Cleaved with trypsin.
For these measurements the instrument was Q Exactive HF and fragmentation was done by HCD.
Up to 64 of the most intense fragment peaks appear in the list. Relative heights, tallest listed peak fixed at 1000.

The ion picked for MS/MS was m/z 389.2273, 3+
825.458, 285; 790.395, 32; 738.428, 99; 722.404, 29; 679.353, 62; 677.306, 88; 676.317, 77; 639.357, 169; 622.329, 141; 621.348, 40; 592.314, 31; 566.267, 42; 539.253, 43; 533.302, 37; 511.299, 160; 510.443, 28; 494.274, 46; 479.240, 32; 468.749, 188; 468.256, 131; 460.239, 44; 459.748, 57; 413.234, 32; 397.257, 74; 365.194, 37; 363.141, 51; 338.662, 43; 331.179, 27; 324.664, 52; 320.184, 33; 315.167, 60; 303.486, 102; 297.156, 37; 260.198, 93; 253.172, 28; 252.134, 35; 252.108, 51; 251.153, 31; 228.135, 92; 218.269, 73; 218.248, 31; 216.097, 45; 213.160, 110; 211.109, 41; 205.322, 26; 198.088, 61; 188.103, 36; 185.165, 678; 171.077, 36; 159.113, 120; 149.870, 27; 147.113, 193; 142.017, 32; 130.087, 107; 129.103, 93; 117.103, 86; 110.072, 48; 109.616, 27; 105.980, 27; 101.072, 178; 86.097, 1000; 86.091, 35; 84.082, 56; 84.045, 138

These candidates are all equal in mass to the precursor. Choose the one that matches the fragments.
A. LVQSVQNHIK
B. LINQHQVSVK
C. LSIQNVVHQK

Answer A: LVQSVQNHIK. In terms of matched b and y ions, the counts are 10 for A, 3 for B and 2 for C.

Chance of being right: 99%
What each peak is:
y1: 147.11
y2: 260.20
y3: 397.26
y4: 511.30
y5: 639.36
y5 2+: 320.18
y6: 738.43
y7: 825.46
y7 2+: 413.23
b2: 213.16
y1-H2O: 129.10
y1-NH3: 130.09
y4-NH3: 494.27
y5-NH3: 622.33
y8-H2O 2+: 468.26
y8-NH3 2+: 468.75
a2: 185.17
internal-QS-CO: 188.10
internal-QS-H2O: 198.09
internal-QS: 216.10
internal-VQ: 228.14
internal-HI: 251.15
internal-NH: 252.11
internal-VQS-H2O: 297.16
internal-VQS: 315.17
internal-NHI: 365.19
internal-VQNH: 479.24
Q-NH3 immonium: 84.05
K-NH3 immonium: 84.08
L/I immonium: 86.10
Q immonium: 101.07
H immonium: 110.07